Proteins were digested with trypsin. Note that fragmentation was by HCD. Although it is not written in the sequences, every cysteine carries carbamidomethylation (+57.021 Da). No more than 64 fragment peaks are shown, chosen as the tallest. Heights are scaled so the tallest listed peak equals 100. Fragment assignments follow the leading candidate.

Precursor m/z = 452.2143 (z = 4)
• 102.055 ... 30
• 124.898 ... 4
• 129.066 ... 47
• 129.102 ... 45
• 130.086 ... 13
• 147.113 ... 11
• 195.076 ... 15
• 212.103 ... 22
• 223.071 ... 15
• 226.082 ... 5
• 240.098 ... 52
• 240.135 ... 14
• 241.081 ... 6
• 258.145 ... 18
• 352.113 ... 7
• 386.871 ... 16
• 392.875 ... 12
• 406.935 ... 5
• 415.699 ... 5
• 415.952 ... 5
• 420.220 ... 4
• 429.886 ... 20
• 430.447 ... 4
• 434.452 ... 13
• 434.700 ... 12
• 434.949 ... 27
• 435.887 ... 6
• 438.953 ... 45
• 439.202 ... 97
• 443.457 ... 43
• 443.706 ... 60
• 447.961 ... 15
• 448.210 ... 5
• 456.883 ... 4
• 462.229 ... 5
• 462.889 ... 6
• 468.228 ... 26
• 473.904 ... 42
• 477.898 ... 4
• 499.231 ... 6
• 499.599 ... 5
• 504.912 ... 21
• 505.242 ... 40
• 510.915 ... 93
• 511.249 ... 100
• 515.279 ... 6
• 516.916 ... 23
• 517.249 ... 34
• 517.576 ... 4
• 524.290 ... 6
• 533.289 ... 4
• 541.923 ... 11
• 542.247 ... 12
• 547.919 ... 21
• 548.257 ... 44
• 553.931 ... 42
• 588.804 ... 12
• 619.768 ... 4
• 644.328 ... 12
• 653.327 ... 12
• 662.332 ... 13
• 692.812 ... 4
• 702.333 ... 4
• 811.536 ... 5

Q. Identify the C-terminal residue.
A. Lysine, K.

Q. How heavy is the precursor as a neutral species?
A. (m/z − 1.00728) × 4 = 1804.828 Da.

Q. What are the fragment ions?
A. 147.113: y1+ +K, 533.289: y4+ +EKE, 662.332: y5+ +E, 524.290: y8++ +KEK, 588.804: y9++ +E, 392.875: y9+++, 653.327: y10++ +E, 435.887: y10+++, 473.904: y11+++ +N, 516.916: y12+++ +E, 129.102: y1-H2O+, 130.086: y1-NH3+, 258.145: y2-H2O+, 515.279: y4-H2O+, 644.328: y5-H2O+, 240.098: b2-H2O+, 241.081: b2-NH3+, 102.055: a1+, 447.961: precursor-NH3++++, 448.210: precursor-NH3++++ iso1, 517.249: y12+++ iso1

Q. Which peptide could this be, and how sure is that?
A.
#1 EQENEEKEKEEKEK | 0.99

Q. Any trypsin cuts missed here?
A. 3 missed: after K7, K9 and K12.

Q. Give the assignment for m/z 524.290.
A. m/z 524.290 is assigned as y8++, that is, the last 8 residues (KEKEEKEK), charge 2+.

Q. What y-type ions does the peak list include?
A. y1, y4, y5, y8, y9, y10, y11 and y12.